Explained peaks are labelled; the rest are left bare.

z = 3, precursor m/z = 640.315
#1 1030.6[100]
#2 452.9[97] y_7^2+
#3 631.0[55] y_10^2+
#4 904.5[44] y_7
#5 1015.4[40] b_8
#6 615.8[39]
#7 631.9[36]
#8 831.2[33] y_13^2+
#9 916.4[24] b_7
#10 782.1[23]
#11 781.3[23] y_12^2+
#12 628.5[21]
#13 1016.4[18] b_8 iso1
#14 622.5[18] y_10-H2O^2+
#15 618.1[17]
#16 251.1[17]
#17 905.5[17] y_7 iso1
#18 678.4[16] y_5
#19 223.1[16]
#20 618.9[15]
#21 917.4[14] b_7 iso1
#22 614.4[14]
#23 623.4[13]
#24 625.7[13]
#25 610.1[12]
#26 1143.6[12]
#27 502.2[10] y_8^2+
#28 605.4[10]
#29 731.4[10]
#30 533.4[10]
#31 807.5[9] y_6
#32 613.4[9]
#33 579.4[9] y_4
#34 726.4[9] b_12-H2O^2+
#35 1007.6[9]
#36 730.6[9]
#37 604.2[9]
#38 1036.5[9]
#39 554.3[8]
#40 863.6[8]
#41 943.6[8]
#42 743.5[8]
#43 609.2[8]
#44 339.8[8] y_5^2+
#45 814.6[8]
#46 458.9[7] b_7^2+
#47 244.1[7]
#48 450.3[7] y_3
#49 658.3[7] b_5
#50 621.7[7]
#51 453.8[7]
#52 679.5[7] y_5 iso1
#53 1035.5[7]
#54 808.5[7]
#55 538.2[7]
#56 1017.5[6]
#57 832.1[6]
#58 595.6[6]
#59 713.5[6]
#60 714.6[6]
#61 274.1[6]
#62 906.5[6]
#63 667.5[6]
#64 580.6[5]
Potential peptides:
* [+57.0215]-NSVHYEEVPEVEFKR, moderate

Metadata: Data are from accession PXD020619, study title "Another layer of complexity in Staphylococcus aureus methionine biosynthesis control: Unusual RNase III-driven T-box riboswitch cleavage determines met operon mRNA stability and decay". The sample was obtained from Staphylococcus aureus subsp. aureus str. Newman. Sample conditions: strain: Newman; material: cells; medium: chemically defined medium without methionine; treatment: methionine addition after methionine deprivation; dose: 10 mM methionine; time: 240 min after methionine addition; method: Orbitrap Elite, label-free. Protease used: trypsin. MS2 fragmentation method: CID. Expect fragment mass errors of up to 0.5 m/z.